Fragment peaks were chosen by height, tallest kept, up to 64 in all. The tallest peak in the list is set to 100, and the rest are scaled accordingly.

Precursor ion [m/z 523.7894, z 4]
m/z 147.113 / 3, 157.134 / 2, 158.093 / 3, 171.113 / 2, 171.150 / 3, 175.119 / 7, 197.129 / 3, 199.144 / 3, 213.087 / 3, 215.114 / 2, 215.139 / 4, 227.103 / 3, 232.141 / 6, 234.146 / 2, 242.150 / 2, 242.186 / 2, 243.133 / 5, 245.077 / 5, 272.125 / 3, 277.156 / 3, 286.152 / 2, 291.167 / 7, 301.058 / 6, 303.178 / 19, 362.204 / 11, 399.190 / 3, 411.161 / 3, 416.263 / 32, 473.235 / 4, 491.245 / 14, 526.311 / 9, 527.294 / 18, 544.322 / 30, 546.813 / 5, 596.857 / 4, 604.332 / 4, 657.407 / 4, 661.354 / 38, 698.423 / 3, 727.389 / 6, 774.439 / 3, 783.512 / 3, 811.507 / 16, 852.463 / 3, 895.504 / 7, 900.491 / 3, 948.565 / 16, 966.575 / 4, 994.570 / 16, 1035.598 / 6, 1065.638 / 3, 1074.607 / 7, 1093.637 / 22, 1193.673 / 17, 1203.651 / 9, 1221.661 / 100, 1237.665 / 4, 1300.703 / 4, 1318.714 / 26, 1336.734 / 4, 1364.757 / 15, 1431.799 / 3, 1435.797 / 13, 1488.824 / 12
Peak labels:
* 147.113 = y(1)
* 171.113 = LG internal
* 215.139 = IE-28 internal
* 227.103 = EP internal
* 234.146 = y(2)
* 243.133 = IE internal
* 291.167 = y(3)
* 362.204 = y(4)
* 411.161 = HSGE internal
* 473.235 = y(5)-18
* 491.245 = y(5)
* 546.813 = b(10)(2+)
* 604.332 = y(6)
* 661.354 = y(7)
* 698.423 = b(6)
* 774.439 = y(8)
* 783.512 = a(7)
* 811.507 = b(7)
* 948.565 = b(8)
* 1035.598 = b(9)
* 1074.607 = b(10)-18
* 1193.673 = a(11)
* 1203.651 = b(11)-18
* 1221.661 = b(11)
* 1300.703 = b(12)-18
* 1318.714 = b(12)
* 1431.799 = b(13)
* 1488.824 = b(14)
Proposed sequence: RVIESLIHSGEPLGLEAGSK (very strong)
Mods: none
Chemical formula: C91H154N26O30
Theoretical neutral mass: 2091.1324 Da
Precursor error: -1.9 ppm
Intensity explained: 55%
Bonds covered: 14 of 19
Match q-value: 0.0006
Order taken from the database: R1-L6

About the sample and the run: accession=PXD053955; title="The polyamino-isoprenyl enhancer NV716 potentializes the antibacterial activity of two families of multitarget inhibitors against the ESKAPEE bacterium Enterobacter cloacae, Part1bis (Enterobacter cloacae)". The sample was taken from Enterobacter cloacae. The sample: strain: ATCC 23355; material: cell lysate; extract: streptavidin enrichment of click-labelled proteins. Enzyme: trypsin. For these measurements the instrument was Q Exactive Plus. The software merged each recognised isotope cluster into one peak at charge 1.